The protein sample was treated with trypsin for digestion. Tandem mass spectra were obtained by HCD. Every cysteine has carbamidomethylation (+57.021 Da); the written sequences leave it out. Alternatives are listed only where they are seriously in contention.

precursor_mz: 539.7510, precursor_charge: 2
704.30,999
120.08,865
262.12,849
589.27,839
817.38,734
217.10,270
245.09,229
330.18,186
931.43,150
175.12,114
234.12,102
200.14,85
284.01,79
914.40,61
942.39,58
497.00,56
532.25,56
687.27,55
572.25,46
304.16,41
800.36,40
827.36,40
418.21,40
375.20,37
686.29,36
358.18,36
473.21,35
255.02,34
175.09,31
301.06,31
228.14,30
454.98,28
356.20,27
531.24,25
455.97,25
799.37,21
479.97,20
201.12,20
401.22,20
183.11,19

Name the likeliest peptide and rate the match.
FNIDGNNER
Chance of being right: 99%

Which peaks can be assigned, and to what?
120.08	imm F
175.12	y1
200.14	internal-NI-CO
228.14	internal-NI
234.12	a2
245.09	b2-NH3
262.12	b2
304.16	y2
358.18	b3-NH3
375.20	b3
418.21	y3
473.21	b4-NH3
531.24	p-NH3 2+
532.25	y4
572.25	y5-NH3
589.27	y5
686.29	y6-H2O
687.27	y6-NH3
704.30	y6
799.37	y7-H2O
800.36	y7-NH3
817.38	y7
914.40	y8-NH3
931.43	y8